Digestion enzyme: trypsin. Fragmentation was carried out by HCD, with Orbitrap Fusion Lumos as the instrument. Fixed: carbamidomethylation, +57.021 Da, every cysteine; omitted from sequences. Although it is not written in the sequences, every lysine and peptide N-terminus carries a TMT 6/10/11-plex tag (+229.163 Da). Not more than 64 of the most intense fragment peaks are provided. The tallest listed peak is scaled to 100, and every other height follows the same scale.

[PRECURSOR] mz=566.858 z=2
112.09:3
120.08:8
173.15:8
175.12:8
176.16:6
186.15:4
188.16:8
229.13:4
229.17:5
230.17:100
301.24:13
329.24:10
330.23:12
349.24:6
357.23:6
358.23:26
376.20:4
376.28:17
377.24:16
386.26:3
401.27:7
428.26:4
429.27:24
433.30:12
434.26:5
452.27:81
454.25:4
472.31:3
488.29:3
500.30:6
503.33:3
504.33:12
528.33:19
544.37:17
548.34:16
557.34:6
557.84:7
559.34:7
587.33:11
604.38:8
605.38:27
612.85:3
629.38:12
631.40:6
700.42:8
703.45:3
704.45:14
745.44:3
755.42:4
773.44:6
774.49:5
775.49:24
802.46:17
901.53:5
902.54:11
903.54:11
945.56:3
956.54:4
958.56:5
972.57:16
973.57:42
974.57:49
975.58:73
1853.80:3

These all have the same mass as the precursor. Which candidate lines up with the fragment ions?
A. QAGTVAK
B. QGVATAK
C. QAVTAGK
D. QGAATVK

C.

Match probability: 99%
Fragment assignments: whole tag at 230.17, y4 at 605.38, b1 at 358.23, y6 at 775.49, b2 at 429.27, b3 at 528.33, y1 at 376.28, y5 at 704.45, b4 at 629.38, y2 at 433.30, y3 at 504.33, a1 at 330.23, b5 at 700.42, a2 at 401.27